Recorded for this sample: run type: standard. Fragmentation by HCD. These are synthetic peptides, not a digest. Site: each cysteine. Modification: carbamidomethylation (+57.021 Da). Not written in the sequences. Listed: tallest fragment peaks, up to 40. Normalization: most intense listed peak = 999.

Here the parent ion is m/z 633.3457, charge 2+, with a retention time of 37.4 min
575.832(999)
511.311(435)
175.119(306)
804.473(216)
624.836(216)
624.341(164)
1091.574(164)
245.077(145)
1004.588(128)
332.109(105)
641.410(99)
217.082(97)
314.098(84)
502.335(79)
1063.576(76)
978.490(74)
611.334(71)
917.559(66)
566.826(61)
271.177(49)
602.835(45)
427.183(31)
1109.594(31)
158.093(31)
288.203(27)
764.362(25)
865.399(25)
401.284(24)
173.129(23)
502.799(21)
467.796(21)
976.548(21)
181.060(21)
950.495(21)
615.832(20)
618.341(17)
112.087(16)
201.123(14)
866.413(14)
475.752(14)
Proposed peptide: DESLYRTILR - confident, 99%
PTMs: none
Calculated mass: 1264.6776 Da
Mass error: -0.6 ppm
Explained intensity: 94%
Observed mass: 1264.677 Da
Order not shown by the fragments: L4-R6
Peak identities: immonium R-17 112.087, y1-17 158.093, SL-28 internal 173.129, y1 175.119, SL internal 201.123, a2 217.082, b2 245.077, y2-17 271.177, y2 288.203, b3-18 314.098, b3 332.109, y3 401.284, b4-18 427.183, y7^2+ 467.796, y4 502.335, y8-17^2+ 502.799, y8^2+ 511.311, y9-18^2+ 566.826, y9^2+ 575.832, precursor-18^2+ 624.341, precursor-17^2+ 624.836, y5-17 641.410, b6 764.362, y6-17 804.473, b7 865.399, y7-17 917.559, a8 950.495, b8 978.490, y8-17 1004.588, a9 1063.576, b9 1091.574